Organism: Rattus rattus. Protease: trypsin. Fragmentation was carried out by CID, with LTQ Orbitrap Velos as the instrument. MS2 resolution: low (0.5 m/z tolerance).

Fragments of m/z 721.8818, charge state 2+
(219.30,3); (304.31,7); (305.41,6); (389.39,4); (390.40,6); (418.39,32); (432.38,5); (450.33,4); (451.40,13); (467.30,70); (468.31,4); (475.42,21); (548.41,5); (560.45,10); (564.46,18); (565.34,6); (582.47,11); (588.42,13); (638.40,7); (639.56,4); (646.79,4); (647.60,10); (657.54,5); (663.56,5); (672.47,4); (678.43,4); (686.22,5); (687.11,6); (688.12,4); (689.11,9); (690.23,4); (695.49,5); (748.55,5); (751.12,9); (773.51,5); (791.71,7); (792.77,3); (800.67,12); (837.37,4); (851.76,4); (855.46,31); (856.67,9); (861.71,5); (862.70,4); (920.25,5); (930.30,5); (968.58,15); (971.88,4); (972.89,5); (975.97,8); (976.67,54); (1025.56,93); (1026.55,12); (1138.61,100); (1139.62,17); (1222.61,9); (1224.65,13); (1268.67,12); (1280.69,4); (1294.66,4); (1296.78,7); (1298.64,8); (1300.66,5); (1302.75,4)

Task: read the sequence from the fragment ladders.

The precursor ion at m/z 721.8818 carries charge 2+, so its neutral mass is 1441.749 Da.

y series, C-terminal residue first, counted from water plus a proton (19.018):
y2 304.31: +285.29 = a gap that could be E + R, or V + W
y3 467.30: +162.99 = Y
y4 582.47: +115.17 = D
y5 695.49: +113.02 = L/I
y6 855.46: +159.97 = C(+57.02)
y7 968.58: +113.12 = L/I
y8 1025.56: +56.98 = G
Subtract the last y ion from the whole peptide (MH+): 417.20 = L/I with the terminal +304.21

Start at 1.007 (a proton) and follow the b series from the N-terminus:
b1 418.39: +417.38 = L/I with the terminal +304.21
b2 475.42: +57.03 = G
b3 588.42: +113.00 = L/I
b4 748.55: +160.13 = C(+57.02)
b5 861.71: +113.16 = L/I
b6 976.67: +114.96 = D
b8 1268.67: +292.00 = a gap that could be E + Y
Delta (MH+ - H2O - last b): 156.08 = R

Given the precursor mass, the b ion at 1268.67 and the y ion at 304.31 break bonds that are 129.22 apart: E

The sequence assigned to this spectrum is [+304.2054]-LGIC[+57.0215]LDYER, and its computed mass is 1441.754 Da. The ladders do not distinguish L from I.

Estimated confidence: very strong
What each peak is:
* 304.31 = y2
* 390.40 = a1
* 418.39 = b1
* 450.33 = y3-NH3
* 467.30 = y3
* 468.31 = y3 13C
* 475.42 = b2
* 560.45 = a3
* 582.47 = y4
* 588.42 = b3
* 678.43 = y5-NH3
* 695.49 = y5
* 748.55 = b4
* 837.37 = y6-H2O
* 855.46 = y6
* 861.71 = b5
* 862.70 = b5 13C
* 968.58 = y7
* 976.67 = b6
* 1025.56 = y8
* 1026.55 = y8 13C
* 1268.67 = b8